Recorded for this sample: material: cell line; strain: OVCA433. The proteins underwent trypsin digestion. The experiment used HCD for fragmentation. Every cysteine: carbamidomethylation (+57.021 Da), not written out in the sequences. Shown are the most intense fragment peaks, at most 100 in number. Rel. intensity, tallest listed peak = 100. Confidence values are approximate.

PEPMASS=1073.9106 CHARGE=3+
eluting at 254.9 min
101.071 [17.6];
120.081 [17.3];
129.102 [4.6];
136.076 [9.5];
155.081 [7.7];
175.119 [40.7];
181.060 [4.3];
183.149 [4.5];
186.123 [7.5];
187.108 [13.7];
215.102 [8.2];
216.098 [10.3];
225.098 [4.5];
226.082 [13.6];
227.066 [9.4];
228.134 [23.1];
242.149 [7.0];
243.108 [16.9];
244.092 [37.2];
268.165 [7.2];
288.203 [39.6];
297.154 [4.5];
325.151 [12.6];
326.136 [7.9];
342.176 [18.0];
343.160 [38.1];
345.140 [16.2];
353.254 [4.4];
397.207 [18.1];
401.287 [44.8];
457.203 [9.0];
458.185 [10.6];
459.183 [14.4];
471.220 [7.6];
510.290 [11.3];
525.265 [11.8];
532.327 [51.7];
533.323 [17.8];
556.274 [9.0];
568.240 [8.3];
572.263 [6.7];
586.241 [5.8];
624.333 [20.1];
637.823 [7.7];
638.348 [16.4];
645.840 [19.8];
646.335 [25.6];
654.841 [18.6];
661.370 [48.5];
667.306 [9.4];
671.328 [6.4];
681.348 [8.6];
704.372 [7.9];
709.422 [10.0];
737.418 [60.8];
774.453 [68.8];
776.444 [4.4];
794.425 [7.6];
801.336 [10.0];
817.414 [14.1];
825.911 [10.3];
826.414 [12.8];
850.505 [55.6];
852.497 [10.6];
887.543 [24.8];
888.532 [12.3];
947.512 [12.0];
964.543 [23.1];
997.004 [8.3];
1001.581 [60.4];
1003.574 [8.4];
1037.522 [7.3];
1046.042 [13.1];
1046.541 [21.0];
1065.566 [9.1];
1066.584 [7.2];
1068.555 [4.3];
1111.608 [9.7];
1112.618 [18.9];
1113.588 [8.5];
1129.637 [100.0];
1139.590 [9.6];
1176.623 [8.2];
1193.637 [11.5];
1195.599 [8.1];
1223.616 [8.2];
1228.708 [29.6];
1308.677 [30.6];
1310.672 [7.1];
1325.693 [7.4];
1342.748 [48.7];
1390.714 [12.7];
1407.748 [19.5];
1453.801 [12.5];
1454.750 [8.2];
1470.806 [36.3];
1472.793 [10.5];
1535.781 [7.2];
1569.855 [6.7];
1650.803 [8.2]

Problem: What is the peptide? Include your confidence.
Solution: LPGLEQVLNTQDVQDVQNVQNILEMLLR, confident, 98%

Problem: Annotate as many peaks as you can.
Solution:
| m/z | ion |
|---|---|
| 101.071 | Q immonium |
| 155.081 | internal PG |
| 175.119 | y(1) |
| 183.149 | a(2) |
| 187.108 | internal DV-CO |
| 215.102 | internal DV |
| 216.098 | internal NT |
| 228.134 | internal QV |
| 243.108 | internal QN |
| 244.092 | internal QD |
| 268.165 | b(3) |
| 288.203 | y(2) |
| 342.176 | internal VQN |
| 343.160 | internal QDV |
| 345.140 | internal TQD |
| 397.207 | internal PGLE |
| 401.287 | y(3) |
| 457.203 | internal DVQN |
| 458.185 | internal DVQD |
| 459.183 | internal NTQD |
| 471.220 | internal QDVQ |
| 510.290 | b(5) |
| 525.265 | internal PGLEQ |
| 532.327 | y(4) |
| 624.333 | internal PGLEQV |
| 638.348 | b(6) |
| 661.370 | y(5) |
| 709.422 | a(7) |
| 737.418 | b(7) |
| 774.453 | y(6) |
| 850.505 | b(8) |
| 887.543 | y(7) |
| 947.512 | b(9)-NH3 |
| 964.543 | b(9) |
| 1001.581 | y(8) |
| 1112.618 | y(9)-NH3 |
| 1129.637 | y(9) |
| 1176.623 | b(11)-NH3 |
| 1228.708 | y(10) |
| 1308.677 | b(12) |
| 1342.748 | y(11) |
| 1390.714 | b(13)-NH3 |
| 1407.748 | b(13) |
| 1470.806 | y(12) |

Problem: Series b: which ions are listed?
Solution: b3, b5, b6, b7, b8, b9, b12 and b13.